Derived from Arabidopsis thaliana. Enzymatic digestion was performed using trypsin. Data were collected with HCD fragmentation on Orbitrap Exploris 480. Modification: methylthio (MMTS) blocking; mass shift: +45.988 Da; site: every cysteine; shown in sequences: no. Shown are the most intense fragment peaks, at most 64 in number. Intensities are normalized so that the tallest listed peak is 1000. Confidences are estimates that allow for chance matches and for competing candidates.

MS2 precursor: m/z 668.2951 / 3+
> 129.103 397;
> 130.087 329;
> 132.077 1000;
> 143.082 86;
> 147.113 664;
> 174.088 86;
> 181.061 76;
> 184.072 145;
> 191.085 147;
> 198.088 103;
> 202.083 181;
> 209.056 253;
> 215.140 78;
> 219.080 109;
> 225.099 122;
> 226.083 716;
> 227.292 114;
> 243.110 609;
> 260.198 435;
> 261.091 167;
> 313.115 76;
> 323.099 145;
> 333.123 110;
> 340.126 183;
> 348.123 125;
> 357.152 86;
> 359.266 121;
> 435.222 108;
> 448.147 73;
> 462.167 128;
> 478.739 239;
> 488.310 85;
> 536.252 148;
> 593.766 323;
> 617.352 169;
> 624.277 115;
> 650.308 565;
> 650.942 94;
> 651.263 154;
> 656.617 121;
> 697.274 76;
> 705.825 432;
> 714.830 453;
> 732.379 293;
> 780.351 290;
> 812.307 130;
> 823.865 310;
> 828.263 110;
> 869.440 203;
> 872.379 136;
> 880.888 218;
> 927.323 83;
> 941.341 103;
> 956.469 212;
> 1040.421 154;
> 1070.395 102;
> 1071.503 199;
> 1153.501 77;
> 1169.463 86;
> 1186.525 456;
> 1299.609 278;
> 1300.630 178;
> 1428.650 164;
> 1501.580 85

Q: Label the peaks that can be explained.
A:
y1 +K 147.11
y2 +L 260.20
y3 +V 359.27
y4 +E 488.31
y5 +E 617.35
y6 +D 732.38
y7 +H 869.44
y7²⁺ 435.22
y8 +S 956.47
y8²⁺ 478.74
y9 +D 1071.50
y9²⁺ 536.25
y10 +D 1186.53
y10²⁺ 593.77
y11 +L 1299.61
y11²⁺ 650.31
y12 +E 1428.65
y12²⁺ 714.83
y13²⁺ +M 780.35
y14²⁺ +S 823.87
y15²⁺ +N 880.89
b2 +NQ 243.11
b3 +N 357.15
y1-H2O 129.10
y1-NH3 130.09
y12-H2O²⁺ 705.83
y15-NH3²⁺ 872.38
b2-H2O 225.10
b2-NH3 226.08
b3-NH3 340.13
int NS-CO 174.09
int NS-H2O 184.07
int SM-CO 191.09
int NS 202.08
int SM 219.08
int ME 261.09
int NSM 333.12
int SME 348.12
int NSME 462.17

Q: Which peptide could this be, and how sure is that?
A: {"NQNSMELDDSHDEEVLK": "confident, 99%"}

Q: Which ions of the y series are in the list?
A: y1, y2, y3, y4, y5, y6, y7, y8, y9, y10, y11, y12, y13, y14 and y15.

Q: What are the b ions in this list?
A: b2 and b3.

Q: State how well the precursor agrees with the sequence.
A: The calculated m/z equals 668.2935; accordingly, the error equals +2.4 ppm.